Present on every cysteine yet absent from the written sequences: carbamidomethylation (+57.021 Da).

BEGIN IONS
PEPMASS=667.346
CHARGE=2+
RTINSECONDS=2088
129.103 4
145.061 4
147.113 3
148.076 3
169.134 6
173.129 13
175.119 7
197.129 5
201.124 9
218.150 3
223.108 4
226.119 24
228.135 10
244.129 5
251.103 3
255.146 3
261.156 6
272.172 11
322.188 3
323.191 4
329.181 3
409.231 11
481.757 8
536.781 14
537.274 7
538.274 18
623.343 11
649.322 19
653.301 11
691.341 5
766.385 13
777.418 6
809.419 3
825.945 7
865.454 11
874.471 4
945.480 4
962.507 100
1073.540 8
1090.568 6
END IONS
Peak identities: 145.061 -> b1+, 169.134 -> int PV-CO, 175.119 -> y1+, 197.129 -> int PV, 226.119 -> b2-H2O+, 228.135 -> int VQ, 244.129 -> b2+, 255.146 -> y2-NH3+, 272.172 -> y2+, 409.231 -> y3+, 481.757 -> y8++, 536.781 -> y9-H2O++, 537.274 -> y9-NH3++, 538.274 -> y4+, 653.301 -> y5+, 691.341 -> int PVLDEH, 766.385 -> y6+, 865.454 -> y7+, 945.480 -> y8-NH3+, 962.507 -> y8+, 1073.540 -> y9-NH3+, 1090.568 -> y9+
Best candidate: [Carbamyl]-TVQPVLDEHPR
P(correct): 0.99
Chemical formula: C57H92N18O19
Monoisotopic mass: 1332.6786 Da
Matched intensity: 73%
Bonds covered: 10 of 10
Protein: Dedicator of cytokinesis protein 2 (DOCK2, Q92608)
Residues: 1410-1420
Protein's organism: Homo sapiens
Residues the ladder does not order: none

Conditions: Derived from Homo sapiens. Sample details: clinical group: histologically normal; time: adult; material: CD4+ T cells; extract: basic reversed-phase peptide fractionation; method: basic reversed-phase fractionation, LTQ Orbitrap Elite; fraction: 23. Fragmentation technique: HCD.